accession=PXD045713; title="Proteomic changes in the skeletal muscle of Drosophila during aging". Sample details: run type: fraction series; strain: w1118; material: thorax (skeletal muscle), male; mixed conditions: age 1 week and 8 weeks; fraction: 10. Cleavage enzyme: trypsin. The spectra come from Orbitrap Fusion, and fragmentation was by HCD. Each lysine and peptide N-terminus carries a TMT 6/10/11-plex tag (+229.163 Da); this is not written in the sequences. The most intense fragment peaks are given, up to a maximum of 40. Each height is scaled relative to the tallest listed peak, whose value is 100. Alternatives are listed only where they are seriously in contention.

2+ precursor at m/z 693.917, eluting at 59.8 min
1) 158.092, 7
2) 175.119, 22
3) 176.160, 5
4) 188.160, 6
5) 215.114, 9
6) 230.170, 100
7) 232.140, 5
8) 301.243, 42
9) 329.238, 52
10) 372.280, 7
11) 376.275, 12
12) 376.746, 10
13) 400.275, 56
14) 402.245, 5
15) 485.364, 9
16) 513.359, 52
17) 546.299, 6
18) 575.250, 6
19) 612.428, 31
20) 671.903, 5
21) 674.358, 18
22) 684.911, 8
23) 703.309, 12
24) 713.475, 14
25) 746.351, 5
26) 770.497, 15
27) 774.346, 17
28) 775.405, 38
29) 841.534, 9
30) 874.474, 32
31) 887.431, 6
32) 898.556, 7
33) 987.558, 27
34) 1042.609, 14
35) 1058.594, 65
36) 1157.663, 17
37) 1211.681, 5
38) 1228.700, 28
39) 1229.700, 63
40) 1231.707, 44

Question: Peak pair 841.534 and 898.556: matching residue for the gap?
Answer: The residue mass of glycine (G) is 57.021, which matches the gap of 57.022.

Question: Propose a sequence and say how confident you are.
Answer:
#1 VALVTGAGSGIGR (almost certain, 99%)

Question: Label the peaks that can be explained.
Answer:
whole tag	230.170
y12	1058.594
b2	400.275
b3	513.359
b1	329.238
a1	301.243
y9	775.405
y10	874.474
b4	612.428
y11	987.558
y1	175.119
y8	674.358
b6	770.497
b10	1042.609
b5	713.475
b7	841.534
a3	485.364
y2-NH3	215.114
p-H2O++	684.911
y1-NH3	158.092
a2	372.280
b8	898.556
y6	546.299
y4	402.245
y2	232.140